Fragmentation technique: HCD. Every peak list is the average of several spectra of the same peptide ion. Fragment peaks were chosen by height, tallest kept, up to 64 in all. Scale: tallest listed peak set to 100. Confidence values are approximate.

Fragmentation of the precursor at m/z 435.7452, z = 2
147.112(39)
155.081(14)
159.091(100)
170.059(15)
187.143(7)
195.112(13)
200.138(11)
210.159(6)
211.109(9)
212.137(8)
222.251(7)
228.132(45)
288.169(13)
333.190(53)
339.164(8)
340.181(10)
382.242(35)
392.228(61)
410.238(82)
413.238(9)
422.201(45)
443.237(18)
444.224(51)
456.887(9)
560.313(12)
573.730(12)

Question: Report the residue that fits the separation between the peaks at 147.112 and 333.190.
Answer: Difference 186.078, in line with tryptophan (W) (residue mass 186.079).

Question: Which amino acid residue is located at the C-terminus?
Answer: Lysine (K)

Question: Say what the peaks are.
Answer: 147.112: y1 | 333.190: y2 | 560.313: y4 | 410.238: b4 | 443.237: y3-H2O | 444.224: y3-NH3 | 392.228: b4-H2O | 155.081: a2 | 382.242: a4 | 200.138: internal AK | 228.132: internal VQ | 159.091: immonium W

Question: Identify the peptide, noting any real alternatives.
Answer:
1) E(-18.01)AKVQWK (99%)